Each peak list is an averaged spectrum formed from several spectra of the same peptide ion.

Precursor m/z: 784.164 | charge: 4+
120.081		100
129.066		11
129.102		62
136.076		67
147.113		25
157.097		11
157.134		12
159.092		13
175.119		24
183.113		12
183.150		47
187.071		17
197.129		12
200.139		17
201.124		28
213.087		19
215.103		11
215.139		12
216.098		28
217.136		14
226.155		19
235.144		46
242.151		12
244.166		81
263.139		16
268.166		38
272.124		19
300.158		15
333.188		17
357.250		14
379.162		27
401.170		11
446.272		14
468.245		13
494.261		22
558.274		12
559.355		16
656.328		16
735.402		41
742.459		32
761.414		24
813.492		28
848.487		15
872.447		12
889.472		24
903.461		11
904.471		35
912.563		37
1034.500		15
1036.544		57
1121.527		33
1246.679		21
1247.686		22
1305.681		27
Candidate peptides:
* IKNSVETMMLNLEGVDIPLGMISQYLPK: highly likely, 90%
Mods: none; Molecular formula: C139H233N33O42S3; Calculated monoisotopic mass: 3132.6273 Da; Cleavages seen: 9 of 27; Order not fixed by the main ion series: I1-M8, L10-I17, P18-L19, G20-M21, S23-Y25
Ions assigned: {"y1-H2O": 129.102, "immonium Y": 136.076, "y1": 147.113, "y2-H2O": 226.155, "y2": 244.166, "int(PLG)": 268.166, "int(GVD)": 272.124, "int(LEG)": 300.158, "y3": 357.250, "int(SQY)": 379.162, "int(EGVD)": 401.170, "y6": 735.402, "y7": 848.487, "b8": 903.461, "b9": 1034.500, "y9": 1036.544, "y11": 1246.679, "y11 iso1": 1247.686}

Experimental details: Species sampled: Escherichia coli. Method used for fragmentation: HCD.